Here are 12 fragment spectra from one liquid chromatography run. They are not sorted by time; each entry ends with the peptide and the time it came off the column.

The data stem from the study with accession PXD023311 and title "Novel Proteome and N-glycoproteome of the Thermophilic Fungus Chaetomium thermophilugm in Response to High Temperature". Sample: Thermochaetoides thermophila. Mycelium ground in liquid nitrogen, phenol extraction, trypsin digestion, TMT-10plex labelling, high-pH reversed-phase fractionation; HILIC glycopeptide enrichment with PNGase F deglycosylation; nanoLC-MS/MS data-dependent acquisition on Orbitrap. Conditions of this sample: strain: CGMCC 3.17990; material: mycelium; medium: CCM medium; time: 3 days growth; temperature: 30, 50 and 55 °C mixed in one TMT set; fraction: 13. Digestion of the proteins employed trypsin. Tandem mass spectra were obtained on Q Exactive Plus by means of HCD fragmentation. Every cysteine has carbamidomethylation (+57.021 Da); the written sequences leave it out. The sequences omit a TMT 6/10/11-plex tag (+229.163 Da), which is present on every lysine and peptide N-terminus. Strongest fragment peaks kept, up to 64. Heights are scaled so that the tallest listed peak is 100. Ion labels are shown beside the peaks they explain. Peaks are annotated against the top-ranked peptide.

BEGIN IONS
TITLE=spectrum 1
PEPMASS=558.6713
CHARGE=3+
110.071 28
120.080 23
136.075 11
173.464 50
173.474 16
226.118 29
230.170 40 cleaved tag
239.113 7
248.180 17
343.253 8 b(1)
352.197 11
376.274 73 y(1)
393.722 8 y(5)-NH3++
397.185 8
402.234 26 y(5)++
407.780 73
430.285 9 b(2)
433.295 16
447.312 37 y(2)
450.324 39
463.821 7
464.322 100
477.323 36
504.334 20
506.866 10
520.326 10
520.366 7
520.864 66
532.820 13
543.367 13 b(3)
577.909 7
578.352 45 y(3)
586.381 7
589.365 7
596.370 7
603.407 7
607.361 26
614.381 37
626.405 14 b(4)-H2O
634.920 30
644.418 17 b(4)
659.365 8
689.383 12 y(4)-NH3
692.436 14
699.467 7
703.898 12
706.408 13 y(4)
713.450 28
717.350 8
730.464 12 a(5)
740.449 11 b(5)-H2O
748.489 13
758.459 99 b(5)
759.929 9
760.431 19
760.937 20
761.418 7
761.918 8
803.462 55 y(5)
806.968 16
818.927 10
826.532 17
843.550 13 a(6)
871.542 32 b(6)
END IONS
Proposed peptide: LSLTNIPQMAK 99%
Eluted at 27.9 min

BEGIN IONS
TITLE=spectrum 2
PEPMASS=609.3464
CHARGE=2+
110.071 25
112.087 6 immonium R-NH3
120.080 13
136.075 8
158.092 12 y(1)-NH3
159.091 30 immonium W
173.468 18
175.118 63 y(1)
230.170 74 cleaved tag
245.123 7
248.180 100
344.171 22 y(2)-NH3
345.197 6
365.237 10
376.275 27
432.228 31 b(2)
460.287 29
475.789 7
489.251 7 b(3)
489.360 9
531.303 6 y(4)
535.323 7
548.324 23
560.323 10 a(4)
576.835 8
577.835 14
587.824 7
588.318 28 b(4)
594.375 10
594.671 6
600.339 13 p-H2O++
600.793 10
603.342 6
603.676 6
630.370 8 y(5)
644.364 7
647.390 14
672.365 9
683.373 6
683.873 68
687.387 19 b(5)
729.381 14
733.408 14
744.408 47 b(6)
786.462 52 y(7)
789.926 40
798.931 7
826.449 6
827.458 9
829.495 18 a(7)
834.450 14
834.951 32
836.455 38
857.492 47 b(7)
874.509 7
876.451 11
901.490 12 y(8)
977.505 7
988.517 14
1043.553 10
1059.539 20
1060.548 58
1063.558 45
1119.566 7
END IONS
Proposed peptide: SDGVVGLWR 99%
Eluted at 24.6 min

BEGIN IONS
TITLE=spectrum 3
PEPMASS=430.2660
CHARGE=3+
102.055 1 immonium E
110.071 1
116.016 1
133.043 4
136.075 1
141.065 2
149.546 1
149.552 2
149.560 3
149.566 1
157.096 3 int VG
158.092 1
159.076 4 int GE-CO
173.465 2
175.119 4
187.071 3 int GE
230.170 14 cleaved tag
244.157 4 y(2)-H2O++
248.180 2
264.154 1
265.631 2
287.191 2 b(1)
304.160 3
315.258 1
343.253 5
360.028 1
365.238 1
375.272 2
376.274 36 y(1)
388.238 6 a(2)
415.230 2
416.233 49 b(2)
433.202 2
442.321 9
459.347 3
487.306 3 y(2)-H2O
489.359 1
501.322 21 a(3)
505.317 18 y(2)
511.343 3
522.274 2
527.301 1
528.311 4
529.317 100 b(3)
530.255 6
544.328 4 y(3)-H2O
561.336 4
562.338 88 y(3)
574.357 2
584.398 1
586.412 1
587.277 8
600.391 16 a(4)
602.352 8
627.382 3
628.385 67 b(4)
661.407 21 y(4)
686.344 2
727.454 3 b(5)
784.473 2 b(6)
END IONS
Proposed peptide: GELVVGEK 99%
Eluted at 17.7 min

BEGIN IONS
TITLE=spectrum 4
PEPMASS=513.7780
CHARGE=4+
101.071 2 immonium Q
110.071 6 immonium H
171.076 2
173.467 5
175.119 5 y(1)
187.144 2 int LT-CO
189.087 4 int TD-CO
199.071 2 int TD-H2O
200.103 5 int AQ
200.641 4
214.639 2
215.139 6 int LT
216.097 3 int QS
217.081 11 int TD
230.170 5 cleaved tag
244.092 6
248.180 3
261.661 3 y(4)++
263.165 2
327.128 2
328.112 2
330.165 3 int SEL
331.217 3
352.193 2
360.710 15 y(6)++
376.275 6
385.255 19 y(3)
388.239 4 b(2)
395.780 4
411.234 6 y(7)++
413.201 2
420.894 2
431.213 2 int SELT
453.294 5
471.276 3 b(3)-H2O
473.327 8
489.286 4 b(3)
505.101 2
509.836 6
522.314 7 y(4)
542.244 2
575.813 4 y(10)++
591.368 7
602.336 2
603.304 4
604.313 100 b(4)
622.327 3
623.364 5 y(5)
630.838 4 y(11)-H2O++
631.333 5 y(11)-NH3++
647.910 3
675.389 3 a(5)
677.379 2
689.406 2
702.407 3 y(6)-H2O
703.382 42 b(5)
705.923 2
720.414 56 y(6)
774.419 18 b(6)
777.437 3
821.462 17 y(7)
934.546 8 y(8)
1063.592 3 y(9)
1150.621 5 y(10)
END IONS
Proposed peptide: SATDVAQSELTPTHPIR 99%
Eluted at 15.2 min

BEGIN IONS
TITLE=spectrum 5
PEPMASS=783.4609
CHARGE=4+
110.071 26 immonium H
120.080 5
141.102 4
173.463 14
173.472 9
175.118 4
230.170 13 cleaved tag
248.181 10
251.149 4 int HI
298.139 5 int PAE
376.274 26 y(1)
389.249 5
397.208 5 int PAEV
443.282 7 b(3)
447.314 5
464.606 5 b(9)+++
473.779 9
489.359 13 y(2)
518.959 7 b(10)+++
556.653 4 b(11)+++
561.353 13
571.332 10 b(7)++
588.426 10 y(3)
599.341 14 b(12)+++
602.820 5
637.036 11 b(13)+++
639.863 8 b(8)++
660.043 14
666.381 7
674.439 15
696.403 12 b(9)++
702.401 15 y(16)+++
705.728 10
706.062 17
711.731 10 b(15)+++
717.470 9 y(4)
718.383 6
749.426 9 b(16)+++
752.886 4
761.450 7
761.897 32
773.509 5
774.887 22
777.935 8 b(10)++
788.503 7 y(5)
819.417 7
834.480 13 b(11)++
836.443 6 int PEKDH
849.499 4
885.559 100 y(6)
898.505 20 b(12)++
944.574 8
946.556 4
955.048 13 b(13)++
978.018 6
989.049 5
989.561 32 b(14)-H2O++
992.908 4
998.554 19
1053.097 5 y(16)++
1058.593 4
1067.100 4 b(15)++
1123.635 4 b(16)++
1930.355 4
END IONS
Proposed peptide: GVGPEKDHIYLQLSHLPAEVLK 99%
Eluted at 27.9 min

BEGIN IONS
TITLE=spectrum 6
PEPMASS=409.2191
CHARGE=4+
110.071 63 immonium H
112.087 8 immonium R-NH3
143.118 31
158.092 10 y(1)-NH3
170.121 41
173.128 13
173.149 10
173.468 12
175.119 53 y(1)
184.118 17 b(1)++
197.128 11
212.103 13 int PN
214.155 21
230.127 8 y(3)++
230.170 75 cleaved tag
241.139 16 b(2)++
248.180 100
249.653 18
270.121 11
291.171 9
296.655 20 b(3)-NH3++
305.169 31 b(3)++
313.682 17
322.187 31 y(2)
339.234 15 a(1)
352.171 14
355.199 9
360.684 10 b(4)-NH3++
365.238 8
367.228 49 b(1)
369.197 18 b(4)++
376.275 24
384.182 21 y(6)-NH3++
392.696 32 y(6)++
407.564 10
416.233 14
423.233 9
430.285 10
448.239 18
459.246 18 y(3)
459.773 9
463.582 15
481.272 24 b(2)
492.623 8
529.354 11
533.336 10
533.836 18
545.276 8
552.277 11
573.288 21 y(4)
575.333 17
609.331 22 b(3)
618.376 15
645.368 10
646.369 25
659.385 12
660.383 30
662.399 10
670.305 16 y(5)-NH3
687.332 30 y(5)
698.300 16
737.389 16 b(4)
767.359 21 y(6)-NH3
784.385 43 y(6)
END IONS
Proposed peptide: HNQQIPNNHFR 99%
Eluted at 7.5 min

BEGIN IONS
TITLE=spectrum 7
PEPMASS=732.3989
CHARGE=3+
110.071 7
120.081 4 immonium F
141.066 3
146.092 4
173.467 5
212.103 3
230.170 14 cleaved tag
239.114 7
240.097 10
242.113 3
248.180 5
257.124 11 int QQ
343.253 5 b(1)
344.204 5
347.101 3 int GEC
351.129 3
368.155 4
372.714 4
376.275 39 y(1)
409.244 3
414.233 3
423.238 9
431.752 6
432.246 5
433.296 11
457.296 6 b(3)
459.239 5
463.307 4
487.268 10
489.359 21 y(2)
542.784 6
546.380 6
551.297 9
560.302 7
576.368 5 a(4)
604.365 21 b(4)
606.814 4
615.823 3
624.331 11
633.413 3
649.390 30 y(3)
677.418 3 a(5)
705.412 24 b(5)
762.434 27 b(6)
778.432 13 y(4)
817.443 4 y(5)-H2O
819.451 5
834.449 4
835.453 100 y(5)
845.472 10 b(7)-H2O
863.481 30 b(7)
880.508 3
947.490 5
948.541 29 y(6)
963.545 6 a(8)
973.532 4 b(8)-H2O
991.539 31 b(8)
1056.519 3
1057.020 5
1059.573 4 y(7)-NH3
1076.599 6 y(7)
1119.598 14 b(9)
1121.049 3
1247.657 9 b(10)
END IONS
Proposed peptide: IGGFTGTQQQIGECLK 99%
Eluted at 25.0 min

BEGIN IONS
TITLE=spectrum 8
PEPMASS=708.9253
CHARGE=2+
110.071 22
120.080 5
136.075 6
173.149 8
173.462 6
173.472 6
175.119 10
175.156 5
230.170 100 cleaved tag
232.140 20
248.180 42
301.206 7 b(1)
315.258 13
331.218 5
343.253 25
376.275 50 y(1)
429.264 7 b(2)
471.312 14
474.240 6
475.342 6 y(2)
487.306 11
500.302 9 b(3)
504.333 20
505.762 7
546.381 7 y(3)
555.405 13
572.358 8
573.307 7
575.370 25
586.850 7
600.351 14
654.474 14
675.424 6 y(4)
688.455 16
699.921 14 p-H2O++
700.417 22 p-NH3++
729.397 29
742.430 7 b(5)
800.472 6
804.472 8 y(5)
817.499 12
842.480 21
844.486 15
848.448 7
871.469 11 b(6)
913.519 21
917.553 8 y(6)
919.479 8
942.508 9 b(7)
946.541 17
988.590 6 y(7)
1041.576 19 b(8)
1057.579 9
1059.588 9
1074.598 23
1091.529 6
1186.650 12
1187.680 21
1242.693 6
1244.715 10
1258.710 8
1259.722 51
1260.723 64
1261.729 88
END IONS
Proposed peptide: AQALEEAVK 99%
Apparently also in the isolation window: LQEELAQK (2+), giving b(2) 471.312, y(2) 504.333, y(3) 575.370, b(3) 600.351, y(4) 688.455, b(4) 729.397, y(5) 817.499, b(5) 842.480, b(6) 913.519, y(6) 946.541, y(7) 1074.598
Eluted at 19.7 min

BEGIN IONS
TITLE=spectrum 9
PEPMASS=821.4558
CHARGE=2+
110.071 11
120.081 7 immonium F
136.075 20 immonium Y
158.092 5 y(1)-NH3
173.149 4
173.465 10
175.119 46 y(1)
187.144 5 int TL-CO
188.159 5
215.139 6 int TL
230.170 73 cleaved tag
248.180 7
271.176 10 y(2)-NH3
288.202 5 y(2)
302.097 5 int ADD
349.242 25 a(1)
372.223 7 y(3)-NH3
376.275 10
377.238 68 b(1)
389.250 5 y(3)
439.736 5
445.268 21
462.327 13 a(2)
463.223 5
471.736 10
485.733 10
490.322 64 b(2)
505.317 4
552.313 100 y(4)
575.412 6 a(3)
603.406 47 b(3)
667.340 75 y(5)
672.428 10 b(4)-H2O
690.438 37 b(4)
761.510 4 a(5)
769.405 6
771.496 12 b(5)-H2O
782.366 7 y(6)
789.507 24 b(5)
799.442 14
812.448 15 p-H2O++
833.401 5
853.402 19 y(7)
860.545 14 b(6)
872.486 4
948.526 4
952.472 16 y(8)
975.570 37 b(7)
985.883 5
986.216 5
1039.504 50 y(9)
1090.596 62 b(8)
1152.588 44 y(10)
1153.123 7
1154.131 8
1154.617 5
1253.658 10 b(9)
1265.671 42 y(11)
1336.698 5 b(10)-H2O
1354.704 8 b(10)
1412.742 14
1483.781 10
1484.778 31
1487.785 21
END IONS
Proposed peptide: FLLSVADDYTLR 99%
Eluted at 33.6 min

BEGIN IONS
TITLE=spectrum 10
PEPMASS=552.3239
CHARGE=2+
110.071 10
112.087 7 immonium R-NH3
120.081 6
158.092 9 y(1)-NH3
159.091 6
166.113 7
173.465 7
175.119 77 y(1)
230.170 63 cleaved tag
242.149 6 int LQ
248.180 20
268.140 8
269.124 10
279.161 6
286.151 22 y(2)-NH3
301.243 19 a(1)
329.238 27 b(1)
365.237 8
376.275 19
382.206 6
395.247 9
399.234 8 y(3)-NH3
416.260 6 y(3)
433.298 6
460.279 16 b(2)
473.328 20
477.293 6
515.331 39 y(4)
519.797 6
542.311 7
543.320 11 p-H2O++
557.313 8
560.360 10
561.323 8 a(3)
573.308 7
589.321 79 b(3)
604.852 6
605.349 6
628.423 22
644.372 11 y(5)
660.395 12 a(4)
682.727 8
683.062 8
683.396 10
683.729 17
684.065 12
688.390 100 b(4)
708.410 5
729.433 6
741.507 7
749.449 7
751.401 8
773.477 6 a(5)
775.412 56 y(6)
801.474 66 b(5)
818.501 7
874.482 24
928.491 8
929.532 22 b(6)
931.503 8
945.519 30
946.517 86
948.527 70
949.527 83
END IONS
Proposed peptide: VMEVLQR 99%
Eluted at 21.2 min

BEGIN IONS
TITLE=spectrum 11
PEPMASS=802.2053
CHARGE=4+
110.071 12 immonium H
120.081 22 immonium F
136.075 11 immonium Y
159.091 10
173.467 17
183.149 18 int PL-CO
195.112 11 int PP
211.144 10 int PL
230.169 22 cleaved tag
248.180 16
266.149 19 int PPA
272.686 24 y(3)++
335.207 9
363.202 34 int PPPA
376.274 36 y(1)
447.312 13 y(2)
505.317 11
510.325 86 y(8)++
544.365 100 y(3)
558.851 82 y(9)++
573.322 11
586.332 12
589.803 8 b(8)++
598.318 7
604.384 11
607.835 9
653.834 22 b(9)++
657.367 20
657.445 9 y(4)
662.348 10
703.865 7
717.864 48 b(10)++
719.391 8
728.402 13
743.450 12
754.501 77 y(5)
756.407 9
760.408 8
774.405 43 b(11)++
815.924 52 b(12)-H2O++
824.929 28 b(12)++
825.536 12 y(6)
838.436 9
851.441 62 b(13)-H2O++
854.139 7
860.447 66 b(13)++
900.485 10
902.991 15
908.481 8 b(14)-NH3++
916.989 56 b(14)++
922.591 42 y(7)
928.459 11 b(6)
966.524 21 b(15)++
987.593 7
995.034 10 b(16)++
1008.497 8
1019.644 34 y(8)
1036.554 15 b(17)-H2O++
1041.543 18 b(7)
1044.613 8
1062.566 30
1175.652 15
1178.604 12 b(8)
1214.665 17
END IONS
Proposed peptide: YSEFATLHQQLTALVGTPPPAPLPAK 99%
Eluted at 32.9 min

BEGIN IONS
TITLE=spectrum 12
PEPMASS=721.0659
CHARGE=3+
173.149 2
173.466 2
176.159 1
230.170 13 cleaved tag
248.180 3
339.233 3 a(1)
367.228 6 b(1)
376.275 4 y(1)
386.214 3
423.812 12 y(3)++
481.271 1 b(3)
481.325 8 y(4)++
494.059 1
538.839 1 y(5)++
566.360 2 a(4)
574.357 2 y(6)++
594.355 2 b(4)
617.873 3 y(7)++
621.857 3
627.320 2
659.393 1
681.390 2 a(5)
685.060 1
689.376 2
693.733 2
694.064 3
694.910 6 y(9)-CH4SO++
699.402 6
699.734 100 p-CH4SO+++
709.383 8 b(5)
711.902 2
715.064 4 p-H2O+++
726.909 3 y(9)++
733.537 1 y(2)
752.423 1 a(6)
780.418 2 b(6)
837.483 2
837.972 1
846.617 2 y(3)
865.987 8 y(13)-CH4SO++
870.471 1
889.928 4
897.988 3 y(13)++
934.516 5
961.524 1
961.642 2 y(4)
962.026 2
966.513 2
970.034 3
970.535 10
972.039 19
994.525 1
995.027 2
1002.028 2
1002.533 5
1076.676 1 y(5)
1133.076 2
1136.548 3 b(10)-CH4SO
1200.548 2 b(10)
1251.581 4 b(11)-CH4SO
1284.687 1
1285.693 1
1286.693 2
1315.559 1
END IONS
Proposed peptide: HGGIDAM[Oxidation]SADDLKK 99%
Eluted at 13.2 min